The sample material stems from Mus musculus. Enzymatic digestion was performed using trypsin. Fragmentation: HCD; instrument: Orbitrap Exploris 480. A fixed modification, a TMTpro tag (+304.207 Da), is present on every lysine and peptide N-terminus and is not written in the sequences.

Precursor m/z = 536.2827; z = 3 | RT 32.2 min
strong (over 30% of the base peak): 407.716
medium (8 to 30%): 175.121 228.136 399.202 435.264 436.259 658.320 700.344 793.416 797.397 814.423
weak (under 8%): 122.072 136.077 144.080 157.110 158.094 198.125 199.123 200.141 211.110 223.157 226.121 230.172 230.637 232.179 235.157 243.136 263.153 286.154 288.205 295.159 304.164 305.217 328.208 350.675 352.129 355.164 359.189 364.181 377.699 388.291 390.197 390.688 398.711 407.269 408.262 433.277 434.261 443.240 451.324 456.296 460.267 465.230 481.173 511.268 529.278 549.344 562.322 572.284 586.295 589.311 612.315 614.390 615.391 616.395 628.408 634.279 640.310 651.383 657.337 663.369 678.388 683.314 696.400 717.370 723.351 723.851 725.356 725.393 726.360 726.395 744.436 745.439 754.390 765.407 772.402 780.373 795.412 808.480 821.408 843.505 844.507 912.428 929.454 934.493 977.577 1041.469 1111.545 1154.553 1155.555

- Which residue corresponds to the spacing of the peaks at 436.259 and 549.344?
  Gap of 113.085 observed, consistent with residue mass 113.084 for leucine or isoleucine (L/I).

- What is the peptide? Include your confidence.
  MLEDPQERER
P(correct): 99%

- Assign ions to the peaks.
  y1 175.12, y2 304.16, y3 460.27, y3^2 230.64, y4 589.31, y4^2 295.16, y5 717.37, y5^2 359.19, y6 814.42, y6^2 407.72, y7 929.45, y7^2 465.23, y9^2 586.30, b1 436.26, b2 549.34, b3 678.39, b4 793.42, y1-H2O 157.11, y1-NH3 158.09, y2-H2O 286.15, y3-NH3 443.24, y4-NH3 572.28, y5-NH3 700.34, y5-NH3^2 350.68, y6-NH3 797.40, y6-H2O^2 398.71, y6-NH3^2 399.20, y7-NH3 912.43, y8-NH3 1041.47, y9-NH3 1154.55, a1 408.26, int PQ-CO 198.13, int PQ 226.12, int LE 243.14, int PQE 355.16, int PQER 511.27, int PQERE 640.31, whole tag 305.22, y9-NH3+i 1155.56

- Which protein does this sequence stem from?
  Probable ATP-dependent RNA helicase DDX23 (Ddx23, D3Z0M9), residues 204 to 213.

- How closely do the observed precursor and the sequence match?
  Since the calculated m/z is 536.2775, the error works out to +9.8 ppm.

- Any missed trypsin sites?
  The missed-cleavage count is 1, with no cut after R8.

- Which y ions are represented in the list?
  y1, y2, y3, y4, y5, y6, y7 and y9.